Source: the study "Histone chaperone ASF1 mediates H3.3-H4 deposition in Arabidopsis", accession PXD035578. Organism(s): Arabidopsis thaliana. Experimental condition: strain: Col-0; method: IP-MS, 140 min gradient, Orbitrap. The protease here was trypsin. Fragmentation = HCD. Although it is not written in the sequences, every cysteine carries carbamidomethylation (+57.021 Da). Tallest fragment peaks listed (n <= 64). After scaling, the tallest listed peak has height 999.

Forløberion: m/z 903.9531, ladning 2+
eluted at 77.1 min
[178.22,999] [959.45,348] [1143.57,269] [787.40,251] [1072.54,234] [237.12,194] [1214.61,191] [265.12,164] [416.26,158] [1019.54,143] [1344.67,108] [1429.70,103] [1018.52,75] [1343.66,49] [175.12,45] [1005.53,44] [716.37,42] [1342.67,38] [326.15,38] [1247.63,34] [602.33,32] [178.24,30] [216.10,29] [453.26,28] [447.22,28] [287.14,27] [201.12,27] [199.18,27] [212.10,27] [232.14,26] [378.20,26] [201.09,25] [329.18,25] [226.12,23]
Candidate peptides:
* TYLSQAALGDANADAIGR, probability 99%
Mods: none; Chemical formula: C76H123N23O28; Theoretical neutral mass: 1805.8908 Da; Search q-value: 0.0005; Precursor neutral mass: 1805.892 Da; Termini: one end was not made by the enzyme
Annotated peaks: 175.12 y(1); 201.12 int LS; 216.10 int SQ; 232.14 y(2); 237.12 a(2); 265.12 b(2); 287.14 int SQA; 329.18 int LSQ; 378.20 b(3); 416.26 y(4); 447.22 b(4)-H2O; 602.33 y(6); 716.37 y(7); 787.40 y(8); 959.45 y(10); 1072.54 y(11); 1143.57 y(12); 1214.61 y(13); 1342.67 y(14); 1429.70 y(15)